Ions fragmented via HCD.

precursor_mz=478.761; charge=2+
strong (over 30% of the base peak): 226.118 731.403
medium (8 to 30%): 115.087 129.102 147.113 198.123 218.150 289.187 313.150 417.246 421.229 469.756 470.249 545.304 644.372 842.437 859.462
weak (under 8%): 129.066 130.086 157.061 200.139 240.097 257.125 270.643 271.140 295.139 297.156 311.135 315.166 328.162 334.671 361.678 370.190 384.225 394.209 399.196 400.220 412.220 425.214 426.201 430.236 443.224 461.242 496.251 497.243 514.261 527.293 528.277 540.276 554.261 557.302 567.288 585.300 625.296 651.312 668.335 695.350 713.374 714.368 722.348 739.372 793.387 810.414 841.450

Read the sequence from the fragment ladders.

In neutral form, the 2+ precursor at m/z 478.761 has a mass of 955.507 Da.

y ions read from the C-terminal end; the starting point is water plus a proton (19.018):
y1 147.113: +128.095 = K
y2 218.150: +71.037 = A
y3 289.187: +71.037 = A
y4 417.246: +128.059 = Q
y5 545.304: +128.058 = Q
y6 644.372: +99.068 = V
y7 731.403: +87.031 = S
y8 859.462: +128.059 = Q
Whole peptide (MH+) minus the last y ion: 97.05 = P

b ladder as read from the N-terminus, with a proton (1.007) as the base:
b2 226.118: +225.111 = a gap consistent with P + Q
b3 313.150: +87.032 = S
b4 412.220: +99.070 = V
b5 540.276: +128.056 = Q
b6 668.335: +128.059 = Q
b7 739.372: +71.037 = A
b8 810.414: +71.042 = A
The last b ion falls 128.09 short of MH+ minus water, which corresponds to K

The peptide in the match is PQSVQQAAK, at 955.509 Da by calculation.

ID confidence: high, 99%
What each peak is:
y1	147.11
y2	218.15
y3	289.19
y4	417.25
y5	545.30
y6	644.37
y7	731.40
y8	859.46
y8^2+	430.24
b2	226.12
b3	313.15
b4	412.22
b5	540.28
b6	668.34
b7	739.37
b8	810.41
y1-H2O	129.10
y1-NH3	130.09
y2-H2O	200.14
y4-NH3	400.22
y5-NH3	528.28
y8-H2O	841.45
y8-NH3	842.44
y8-H2O^2+	421.23
b3-H2O	295.14
b4-H2O	394.21
b6-NH3	651.31
b7-NH3	722.35
b8-NH3	793.39
a2	198.12
a4	384.23
precursor-H2O^2+	469.76
precursor-NH3^2+	470.25
int(QQ)	257.13
int(QAA)	271.14
int(QSV-H2O)	297.16
int(QSV)	315.17
int(QQA)	328.16
int(QQAA)	399.20
int(QSVQ)	443.22